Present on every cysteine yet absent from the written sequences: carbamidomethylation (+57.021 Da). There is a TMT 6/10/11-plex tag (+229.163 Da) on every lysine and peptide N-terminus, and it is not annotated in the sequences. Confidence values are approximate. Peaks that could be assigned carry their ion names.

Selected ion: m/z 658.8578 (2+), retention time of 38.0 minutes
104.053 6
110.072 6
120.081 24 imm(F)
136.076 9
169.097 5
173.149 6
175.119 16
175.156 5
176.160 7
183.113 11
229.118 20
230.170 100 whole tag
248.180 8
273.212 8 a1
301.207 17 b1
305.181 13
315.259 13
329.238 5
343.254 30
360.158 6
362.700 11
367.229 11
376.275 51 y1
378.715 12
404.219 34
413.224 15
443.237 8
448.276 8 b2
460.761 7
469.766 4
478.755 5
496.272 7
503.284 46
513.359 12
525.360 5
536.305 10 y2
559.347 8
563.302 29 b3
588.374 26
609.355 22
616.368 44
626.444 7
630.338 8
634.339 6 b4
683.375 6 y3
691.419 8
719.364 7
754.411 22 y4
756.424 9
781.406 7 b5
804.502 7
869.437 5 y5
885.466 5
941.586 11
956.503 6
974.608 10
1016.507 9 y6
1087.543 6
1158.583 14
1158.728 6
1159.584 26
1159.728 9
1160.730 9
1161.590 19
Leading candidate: AFDAFCK (confidence 99%)
Calculated mass: 1315.7000 Da
Share of listed intensity explained: 33%
Protein match: HU family DNA-binding protein (DQK91_13840, A0A6P1ZEN4)
Organism: Oceanidesulfovibrio marinus
Neutral mass: 1315.701 Da
Order not fixed by the main ion series: none

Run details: Source organism: Oceanidesulfovibrio marinus. The sample: run type: fraction series; strain: CS1; material: cells. The peptides come from proteins digested with trypsin. The instrument was Q Exactive Plus, and the fragmentation method was HCD.